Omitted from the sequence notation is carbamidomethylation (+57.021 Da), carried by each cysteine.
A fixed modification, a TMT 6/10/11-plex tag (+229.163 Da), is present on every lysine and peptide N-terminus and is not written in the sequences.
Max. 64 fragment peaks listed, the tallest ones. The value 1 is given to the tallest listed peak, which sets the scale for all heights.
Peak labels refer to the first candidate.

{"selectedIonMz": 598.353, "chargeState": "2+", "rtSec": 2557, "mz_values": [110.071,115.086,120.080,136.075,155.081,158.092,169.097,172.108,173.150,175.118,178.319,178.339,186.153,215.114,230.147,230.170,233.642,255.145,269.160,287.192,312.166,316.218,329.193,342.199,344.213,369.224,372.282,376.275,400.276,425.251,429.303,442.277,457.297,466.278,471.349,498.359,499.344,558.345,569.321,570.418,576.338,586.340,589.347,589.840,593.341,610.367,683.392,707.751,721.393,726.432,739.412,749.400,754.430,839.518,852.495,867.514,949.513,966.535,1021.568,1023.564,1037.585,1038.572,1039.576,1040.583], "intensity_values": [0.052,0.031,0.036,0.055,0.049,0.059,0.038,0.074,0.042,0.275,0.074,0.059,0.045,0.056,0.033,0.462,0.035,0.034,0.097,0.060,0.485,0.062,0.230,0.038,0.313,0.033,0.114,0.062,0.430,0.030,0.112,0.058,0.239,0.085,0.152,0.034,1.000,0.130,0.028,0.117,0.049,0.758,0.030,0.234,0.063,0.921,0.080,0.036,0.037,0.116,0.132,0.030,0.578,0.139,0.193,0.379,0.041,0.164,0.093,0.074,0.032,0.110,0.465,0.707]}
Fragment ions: y1+ (175.118) | y3+ (329.193) | y4+ (442.277) | y6+ (610.367) | y7+ (739.412) | y8+ (852.495) | b1+ (344.213) | b2+ (457.297) | b3+ (586.340) | b4+ (683.392) | b5+ (754.430) | b6+ (867.514) | y1-NH3+ (158.092) | y2-NH3+ (215.114) | y3-NH3+ (312.166) | y4-NH3+ (425.251) | y6-NH3+ (593.341) | y7-H2O+ (721.393) | a1+ (316.218) | a2+ (429.303) | a3+ (558.345) | a5+ (726.432) | a6+ (839.518) | precursor-H2O++ (589.347) | precursor-NH3++ (589.840) | internal PG (155.081) | internal PA (169.097) | tag ion (230.170)
Candidate: NLEPALPGR (confidence 0.99)
Modified residues: only the fixed ones
Monoisotopic mass: 1194.6924 Da
Matched intensity: 58%
Backbone bonds with an ion: 7 of 8
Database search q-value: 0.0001
From protein: Mortality factor 4-like protein 2 (MORF4L2, Q15014)
Protein positions: 50-58
Precursor neutral mass: 1194.691 Da
Residues whose order the peaks leave open: P7-G8

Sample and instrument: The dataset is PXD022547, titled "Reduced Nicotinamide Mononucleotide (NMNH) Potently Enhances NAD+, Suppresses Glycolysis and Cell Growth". Biological source: Homo sapiens. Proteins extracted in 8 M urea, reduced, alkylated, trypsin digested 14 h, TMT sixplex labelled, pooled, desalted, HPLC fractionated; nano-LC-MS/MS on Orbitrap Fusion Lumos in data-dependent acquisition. Experimental condition: material: cultured cells. For digestion, trypsin was used. Mass spectrometer: Orbitrap Fusion Lumos. Fragmentation method: HCD.